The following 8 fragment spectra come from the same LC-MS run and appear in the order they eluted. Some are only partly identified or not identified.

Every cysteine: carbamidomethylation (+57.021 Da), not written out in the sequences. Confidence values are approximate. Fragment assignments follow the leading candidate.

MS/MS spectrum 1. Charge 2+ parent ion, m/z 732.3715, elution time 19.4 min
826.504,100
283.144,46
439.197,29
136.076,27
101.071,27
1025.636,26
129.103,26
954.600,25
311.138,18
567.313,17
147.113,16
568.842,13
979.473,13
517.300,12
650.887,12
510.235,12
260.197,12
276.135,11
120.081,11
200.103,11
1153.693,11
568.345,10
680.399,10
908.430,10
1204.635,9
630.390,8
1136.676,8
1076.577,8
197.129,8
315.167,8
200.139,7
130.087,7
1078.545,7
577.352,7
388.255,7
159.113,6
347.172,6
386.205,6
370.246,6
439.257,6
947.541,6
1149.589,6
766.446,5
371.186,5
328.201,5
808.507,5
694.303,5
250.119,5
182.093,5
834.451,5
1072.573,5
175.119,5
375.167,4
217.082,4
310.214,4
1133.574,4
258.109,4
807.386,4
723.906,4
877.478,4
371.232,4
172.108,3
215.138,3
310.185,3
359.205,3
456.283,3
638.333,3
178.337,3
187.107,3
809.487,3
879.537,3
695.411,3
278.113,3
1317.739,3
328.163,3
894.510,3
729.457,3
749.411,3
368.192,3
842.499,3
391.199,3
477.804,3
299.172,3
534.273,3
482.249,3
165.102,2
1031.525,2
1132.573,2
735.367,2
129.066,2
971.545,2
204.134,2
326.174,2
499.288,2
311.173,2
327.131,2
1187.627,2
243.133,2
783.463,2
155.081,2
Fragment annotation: 147.113 [y1+ +K] | 260.197 [y2+ +L] | 534.273 [y4+ +CN] | 694.303 [y5+ +C] | 807.386 [y6+ +L] | 908.430 [y7+ +T] | 979.473 [y8+ +A] | 1078.545 [y9+ +V] | 1149.589 [y10+ +A] | 187.107 [b2+ +SV] | 315.167 [b3+ +Q] | 386.205 [b4+ +A] | 129.103 [y1-H2O+] | 130.087 [y1-NH3+] | 368.192 [b4-H2O+] | 159.113 [a2+] | 101.071 [imm(Q)]
Candidate: SVQAVATLCCNLK
Confidence: high
Molecular formula: C60H106N18O20S2
Calculated monoisotopic mass: 1462.7272 Da
Explained intensity: 20%
Looks chimeric with: YFQAKPVIEQIK/2 at m/z 732.42, with 311.138 [b2+] | 388.255 [y3+] | 439.197 [b3+] | 510.235 [b4+] | 517.300 [y4+] | 638.333 [b5+] | 729.457 [y6+] | 826.504 [y7+] | 834.451 [b7+] | 947.541 [b8+] | 954.600 [y8+] | 1025.636 [y9+] | 1076.577 [b9+] | 1153.693 [y10+] | 1204.635 [b10+]

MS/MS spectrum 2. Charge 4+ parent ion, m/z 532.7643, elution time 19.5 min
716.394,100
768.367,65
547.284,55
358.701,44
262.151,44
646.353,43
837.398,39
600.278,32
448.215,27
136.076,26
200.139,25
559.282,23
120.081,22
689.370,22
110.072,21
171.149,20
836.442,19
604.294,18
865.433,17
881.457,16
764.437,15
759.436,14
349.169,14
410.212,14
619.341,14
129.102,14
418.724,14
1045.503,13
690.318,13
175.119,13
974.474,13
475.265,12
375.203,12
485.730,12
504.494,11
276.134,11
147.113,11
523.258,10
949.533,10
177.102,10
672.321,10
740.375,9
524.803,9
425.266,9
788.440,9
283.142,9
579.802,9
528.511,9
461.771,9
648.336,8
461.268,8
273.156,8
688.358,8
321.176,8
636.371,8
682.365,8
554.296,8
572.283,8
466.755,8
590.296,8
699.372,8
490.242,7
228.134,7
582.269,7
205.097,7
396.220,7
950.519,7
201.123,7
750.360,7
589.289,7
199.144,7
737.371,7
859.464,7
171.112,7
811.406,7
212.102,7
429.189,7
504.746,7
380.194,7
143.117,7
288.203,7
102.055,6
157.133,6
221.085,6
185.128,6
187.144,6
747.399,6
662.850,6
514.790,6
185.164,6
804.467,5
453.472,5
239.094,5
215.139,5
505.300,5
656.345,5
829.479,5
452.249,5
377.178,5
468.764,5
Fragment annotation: 175.119 [y1+ +R] | 288.203 [y2+ +L] | 425.266 [y3+ +H] | 554.296 [y4+ +E] | 682.365 [y5+ +Q] | 811.406 [y6+ +E] | 974.474 [y7+ +Y] | 1045.503 [y8+ +A] | 523.258 [y8++] | 349.169 [y8+++] | 579.802 [y9++ +L] | 648.336 [y10++ +H] | 837.398 [y13++ +NTY] | 604.294 [y14+++ +H] | 453.472 [y14++++] | 672.321 [y16+++ +GF] | 504.494 [y16++++] | 171.112 [b2+ +IG] | 485.730 [b8++] | 143.117 [a2+] | 528.511 [precursor-NH3++++] | 102.055 [imm(E)] | 110.072 [imm(H)] | 120.081 [imm(F)] | 136.076 [imm(Y)] | 504.746 [y16++++ iso1]
Candidate: IGFHNTYHLAYEQEHLR
Confidence: very high
Molecular formula: C97H138N28O27
Calculated monoisotopic mass: 2127.0286 Da
Explained intensity: 23%
Looks chimeric with: EHLGYPALPNAISSK/3 at m/z 532.95, with 147.113 [y1+] | 321.176 [y3+] | 380.194 [b3+] | 505.300 [y5+] | 600.278 [b5+] | 619.341 [y6+] | 716.394 [y7+] | 768.367 [b7+] | 829.479 [y8+] | 881.457 [b8+]

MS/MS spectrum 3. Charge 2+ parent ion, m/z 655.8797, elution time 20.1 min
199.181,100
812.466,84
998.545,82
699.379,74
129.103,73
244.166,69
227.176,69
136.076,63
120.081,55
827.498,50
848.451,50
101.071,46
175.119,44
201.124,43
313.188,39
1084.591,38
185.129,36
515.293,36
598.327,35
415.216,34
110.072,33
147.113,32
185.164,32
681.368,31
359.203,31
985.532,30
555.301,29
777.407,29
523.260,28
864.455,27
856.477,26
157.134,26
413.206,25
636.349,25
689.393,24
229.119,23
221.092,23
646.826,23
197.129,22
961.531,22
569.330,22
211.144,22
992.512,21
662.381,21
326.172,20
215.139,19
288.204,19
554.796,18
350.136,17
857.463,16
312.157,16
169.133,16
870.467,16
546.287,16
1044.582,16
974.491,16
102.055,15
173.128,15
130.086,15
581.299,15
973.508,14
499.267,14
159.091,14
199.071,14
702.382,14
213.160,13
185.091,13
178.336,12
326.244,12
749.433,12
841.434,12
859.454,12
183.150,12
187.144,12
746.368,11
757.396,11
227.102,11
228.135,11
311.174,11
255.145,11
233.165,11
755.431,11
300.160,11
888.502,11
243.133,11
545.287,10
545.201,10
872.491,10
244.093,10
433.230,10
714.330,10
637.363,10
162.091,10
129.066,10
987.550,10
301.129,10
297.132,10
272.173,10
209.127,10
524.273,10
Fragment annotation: 147.113 [y1+ +K] | 244.166 [y2+ +P] | 569.330 [y5+ +PID] | 755.431 [y7+ +VS] | 856.477 [y8+ +T] | 1084.591 [y10+ +VE] | 227.176 [b2+ +II] | 326.244 [b3+ +V] | 129.103 [y1-H2O+] | 130.086 [y1-NH3+] | 199.181 [a2+] | 102.055 [imm(E)]
Candidate: IIVETVSPIDPK
Confidence: low
Other candidates: ILVETVSPIDPK, low
The I/L forms fit the peaks equally well.

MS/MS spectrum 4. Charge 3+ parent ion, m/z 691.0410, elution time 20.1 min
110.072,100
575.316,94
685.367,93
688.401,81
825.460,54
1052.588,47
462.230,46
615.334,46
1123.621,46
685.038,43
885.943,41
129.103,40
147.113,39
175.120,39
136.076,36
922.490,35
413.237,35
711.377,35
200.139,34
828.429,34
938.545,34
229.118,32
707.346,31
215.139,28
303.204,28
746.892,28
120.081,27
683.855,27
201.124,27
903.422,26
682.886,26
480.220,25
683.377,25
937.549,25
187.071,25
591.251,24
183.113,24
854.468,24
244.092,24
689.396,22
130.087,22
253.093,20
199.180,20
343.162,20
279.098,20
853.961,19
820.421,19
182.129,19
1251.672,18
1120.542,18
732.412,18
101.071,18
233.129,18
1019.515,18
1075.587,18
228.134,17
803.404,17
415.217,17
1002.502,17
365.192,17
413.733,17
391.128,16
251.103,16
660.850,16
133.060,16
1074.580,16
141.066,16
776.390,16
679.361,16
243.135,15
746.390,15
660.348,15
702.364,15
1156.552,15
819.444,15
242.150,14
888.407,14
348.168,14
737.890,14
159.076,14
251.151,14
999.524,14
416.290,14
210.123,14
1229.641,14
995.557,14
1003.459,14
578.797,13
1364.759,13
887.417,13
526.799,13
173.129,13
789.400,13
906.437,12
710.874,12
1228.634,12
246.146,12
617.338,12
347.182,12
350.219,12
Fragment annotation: 175.120 [y1+ +R] | 462.230 [y4+ +GTE] | 575.316 [y5+ +I] | 688.401 [y6+ +I] | 825.460 [y7+ +H] | 413.237 [y7++] | 938.545 [y8+ +L] | 995.557 [y9+ +G] | 1052.588 [y10+ +G] | 526.799 [y10++] | 1123.621 [y11+ +A] | 1251.672 [y12+ +Q] | 1364.759 [y13+ +L] | 682.886 [y13++] | 732.412 [y14++ +V] | 853.961 [y16++ +DQ] | 922.490 [y17++ +H] | 615.334 [y17+++] | 228.134 [b2+ +QV] | 365.192 [b3+ +H] | 480.220 [b4+ +D] | 707.346 [b6+ +QV] | 820.421 [b7+ +L] | 1019.515 [b9+ +QA] | 617.338 [y12-H2O++] | 210.123 [b2-H2O+] | 347.182 [b3-H2O+] | 348.168 [b3-NH3+] | 591.251 [b5-NH3+] | 803.404 [b7-NH3+] | 1002.502 [b9-NH3+] | 1228.634 [b12-H2O+] | 1229.641 [b12-NH3+] | 683.855 [b13-NH3++] | 101.071 [a1+] | 200.139 [a2+] | 685.038 [precursor-H2O+++] | 685.367 [precursor-NH3+++] | 141.066 [int GT-H2O] | 159.076 [int GT] | 242.150 [int LQ] | 244.092 [int DQ] | 251.151 [int LH] | 253.093 [int HD] | 343.162 [int DQV] | 110.072 [imm(H)] | 854.468 [y16++ iso1]
Candidate: QVHDQVLQAGGLHIIGTER
Confidence: very high
Molecular formula: C89H147N29O28
Calculated monoisotopic mass: 2070.0970 Da
Explained intensity: 56%

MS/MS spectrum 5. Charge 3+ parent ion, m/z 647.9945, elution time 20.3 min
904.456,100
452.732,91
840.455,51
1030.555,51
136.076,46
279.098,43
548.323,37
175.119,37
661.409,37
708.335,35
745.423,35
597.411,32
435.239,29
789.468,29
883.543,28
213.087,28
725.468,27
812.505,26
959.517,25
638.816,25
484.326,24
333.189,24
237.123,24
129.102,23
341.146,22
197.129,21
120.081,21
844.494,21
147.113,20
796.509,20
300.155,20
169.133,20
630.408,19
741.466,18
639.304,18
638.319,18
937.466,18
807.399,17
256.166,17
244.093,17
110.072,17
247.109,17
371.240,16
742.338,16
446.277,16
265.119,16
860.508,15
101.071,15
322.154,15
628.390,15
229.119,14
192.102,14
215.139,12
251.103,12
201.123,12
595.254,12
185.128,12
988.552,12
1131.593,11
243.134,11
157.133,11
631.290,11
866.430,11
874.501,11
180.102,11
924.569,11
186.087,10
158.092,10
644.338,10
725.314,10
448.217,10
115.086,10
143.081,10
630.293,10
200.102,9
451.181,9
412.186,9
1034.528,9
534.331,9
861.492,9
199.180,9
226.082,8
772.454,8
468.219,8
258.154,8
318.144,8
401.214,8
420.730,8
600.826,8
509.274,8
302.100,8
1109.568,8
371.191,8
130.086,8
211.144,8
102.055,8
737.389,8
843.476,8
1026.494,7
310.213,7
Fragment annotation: 175.119 [y1+ +R] | 322.154 [y2+ +M[Oxidation]] | 435.239 [y3+ +I] | 548.323 [y4+ +L] | 661.409 [y5+ +L] | 789.468 [y6+ +Q] | 860.508 [y7+ +A] | 600.826 [y10++ +PDQ] | 143.081 [b2+ +AA] | 256.166 [b3+ +I] | 742.338 [b7+] | 158.092 [y1-NH3+] | 258.154 [y2-CH4SO+] | 371.240 [y3-CH4SO+] | 484.326 [y4-CH4SO+] | 597.411 [y5-CH4SO+] | 725.468 [y6-CH4SO+] | 796.509 [y7-CH4SO+] | 843.476 [y7-NH3+] | 924.569 [y8-CH4SO+] | 725.314 [b7-NH3+] | 115.086 [a2+] | 101.071 [imm(Q)] | 102.055 [imm(E)]
Candidate: AAIEENNPDQAQLLIM[Oxidation]R
Confidence: very high
Molecular formula: C81H136N24O29S
Calculated monoisotopic mass: 1940.9626 Da
Explained intensity: 24%
Looks chimeric with: YDIPVIM[Oxidation]DSAR/2 at m/z 648.32, with 279.098 [b2+] | 333.189 [y3+] | 448.217 [y4+] | 595.254 [y5+] | 708.335 [y6+] | 807.399 [y7+] | 904.456 [y8+]

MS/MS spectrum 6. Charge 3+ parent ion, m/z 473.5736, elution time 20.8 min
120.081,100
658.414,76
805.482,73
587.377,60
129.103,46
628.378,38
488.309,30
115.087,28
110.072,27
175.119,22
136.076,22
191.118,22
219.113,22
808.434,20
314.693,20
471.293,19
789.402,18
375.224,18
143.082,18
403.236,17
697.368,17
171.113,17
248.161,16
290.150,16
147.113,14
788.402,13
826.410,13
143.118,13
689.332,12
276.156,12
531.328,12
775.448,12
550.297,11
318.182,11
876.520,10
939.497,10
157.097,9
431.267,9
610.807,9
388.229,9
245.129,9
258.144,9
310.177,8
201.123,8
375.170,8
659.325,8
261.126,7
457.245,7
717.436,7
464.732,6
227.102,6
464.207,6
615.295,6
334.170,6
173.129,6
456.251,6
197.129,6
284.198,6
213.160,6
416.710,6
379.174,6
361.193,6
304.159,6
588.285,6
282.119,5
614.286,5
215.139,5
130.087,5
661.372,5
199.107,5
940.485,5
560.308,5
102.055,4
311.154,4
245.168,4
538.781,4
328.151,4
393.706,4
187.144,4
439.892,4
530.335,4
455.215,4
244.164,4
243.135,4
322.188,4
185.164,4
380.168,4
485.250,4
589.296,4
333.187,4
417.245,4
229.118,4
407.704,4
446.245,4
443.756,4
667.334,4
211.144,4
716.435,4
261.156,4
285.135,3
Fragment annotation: 175.119 [y1+ +R] | 304.159 [y2+ +E] | 403.236 [y3+ +V] | 550.297 [y4+ +F] | 697.368 [y5+ +F] | 826.410 [y6+ +E] | 939.497 [y7+ +L] | 538.781 [y8++ +H] | 610.807 [y10++ +SG] | 659.325 [y11++ +P] | 439.892 [y11+++] | 199.107 [b2+ +TP] | 171.113 [a2+] | 258.144 [a3+] | 282.119 [int SGH] | 379.174 [int PSGH] | 102.055 [imm(E)] | 110.072 [imm(H)] | 120.081 [imm(F)]
Candidate: TPSGHLEFFVER
Confidence: very high
Molecular formula: C65H95N17O19
Calculated monoisotopic mass: 1417.6990 Da
Explained intensity: 24%
Looks chimeric with: AAFAVLVEK/2 at m/z 474.28, with 143.082 [b2+] | 147.113 [y1+] | 276.156 [y2+] | 290.150 [b3+] | 375.224 [y3+] | 488.309 [y4+] | 587.377 [y5+] | 658.414 [y6+] | 805.482 [y7+] | 876.520 [y8+]

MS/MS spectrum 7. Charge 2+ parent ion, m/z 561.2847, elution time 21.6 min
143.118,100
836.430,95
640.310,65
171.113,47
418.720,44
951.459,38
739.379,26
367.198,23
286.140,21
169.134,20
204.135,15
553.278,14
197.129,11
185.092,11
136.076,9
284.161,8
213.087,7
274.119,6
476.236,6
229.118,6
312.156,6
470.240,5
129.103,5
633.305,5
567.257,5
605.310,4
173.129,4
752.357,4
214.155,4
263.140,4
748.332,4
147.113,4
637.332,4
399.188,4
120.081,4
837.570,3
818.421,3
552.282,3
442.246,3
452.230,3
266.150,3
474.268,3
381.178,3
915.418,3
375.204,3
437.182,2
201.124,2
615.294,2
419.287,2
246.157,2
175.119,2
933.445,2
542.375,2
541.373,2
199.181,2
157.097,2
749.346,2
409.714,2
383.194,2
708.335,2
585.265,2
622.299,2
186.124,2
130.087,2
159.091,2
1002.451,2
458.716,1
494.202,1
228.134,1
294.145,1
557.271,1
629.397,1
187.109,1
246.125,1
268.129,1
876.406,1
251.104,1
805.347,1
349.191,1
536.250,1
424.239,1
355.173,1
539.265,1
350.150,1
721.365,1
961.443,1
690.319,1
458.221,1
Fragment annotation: 147.113 [y1+ +K] | 204.135 [y2+ +G] | 367.198 [y3+ +Y] | 553.278 [y4+ +W] | 640.310 [y5+ +S] | 739.379 [y6+ +V] | 836.430 [y7+ +P] | 418.720 [y7++] | 951.459 [y8+ +D] | 476.236 [y8++] | 171.113 [b2+ +GL] | 286.140 [b3+ +D] | 383.194 [b4+ +P] | 129.103 [y1-H2O+] | 130.087 [y1-NH3+] | 186.124 [y2-H2O+] | 187.109 [y2-NH3+] | 536.250 [y4-NH3+] | 622.299 [y5-H2O+] | 721.365 [y6-H2O+] | 818.421 [y7-H2O+] | 409.714 [y7-H2O++] | 933.445 [y8-H2O+] | 268.129 [b3-H2O+] | 143.118 [a2+] | 552.282 [precursor-H2O++] | 169.134 [int PV-CO] | 185.092 [int DP-CO] | 197.129 [int PV] | 201.124 [int LD-CO] | 213.087 [int DP] | 229.118 [int LD] | 246.125 [int SW-CO] | 266.150 [int PVS-H2O] | 274.119 [int SW] | 284.161 [int PVS] | 312.156 [int DPV] | 350.150 [int WY] | 399.188 [int DPVS] | 437.182 [int SWY] | 470.240 [int PVSW] | 494.202 [int SWYG] | 633.305 [int PVSWY] | 136.076 [imm(Y)] | 159.091 [imm(W)]
Candidate: GLDPVSWYGK
Confidence: very high
Molecular formula: C53H76N12O15
Calculated monoisotopic mass: 1120.5553 Da
Explained intensity: 86%

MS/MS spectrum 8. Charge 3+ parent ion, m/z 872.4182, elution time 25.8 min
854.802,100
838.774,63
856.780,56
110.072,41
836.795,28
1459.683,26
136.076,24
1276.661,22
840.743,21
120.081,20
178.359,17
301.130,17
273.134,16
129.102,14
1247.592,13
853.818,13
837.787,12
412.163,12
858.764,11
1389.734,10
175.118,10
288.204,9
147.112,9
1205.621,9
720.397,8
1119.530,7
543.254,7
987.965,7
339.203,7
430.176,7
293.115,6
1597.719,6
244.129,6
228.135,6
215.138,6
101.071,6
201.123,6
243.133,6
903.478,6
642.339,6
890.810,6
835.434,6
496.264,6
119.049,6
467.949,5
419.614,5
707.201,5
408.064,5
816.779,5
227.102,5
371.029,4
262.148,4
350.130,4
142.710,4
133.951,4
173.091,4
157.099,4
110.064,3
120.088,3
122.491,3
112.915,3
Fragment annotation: 175.118 [y1+ +R] | 903.478 [y8+] | 1119.530 [y10+ +SE] | 1247.592 [y11+ +Q] | 1459.683 [y13+ +PD] | 301.130 [b2+ +HY] | 430.176 [b3+ +E] | 543.254 [b4+ +I] | 412.163 [b3-H2O+] | 273.134 [a2+] | 228.135 [int VAG] | 101.071 [imm(Q)] | 110.072 [imm(H)] | 120.081 [imm(F)] | 136.076 [imm(Y)]
Candidate: HYEIVFMVHPDQSEQVAGMIER
Confidence: high
Molecular formula: C115H175N31O35S2
Calculated monoisotopic mass: 2614.2308 Da
Explained intensity: 28%

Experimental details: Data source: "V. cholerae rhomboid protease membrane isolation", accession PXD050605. Taxonomy: Vibrio cholerae O1 biovar El Tor str. N16961. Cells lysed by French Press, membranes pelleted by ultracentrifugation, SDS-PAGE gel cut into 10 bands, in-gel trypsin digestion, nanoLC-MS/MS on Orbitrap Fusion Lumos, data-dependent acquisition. Sample details: strain: N16961; material: membrane fraction; fraction: gel band 10. The peptides come from proteins digested with trypsin. What were the spectra measured on? Orbitrap Fusion Lumos.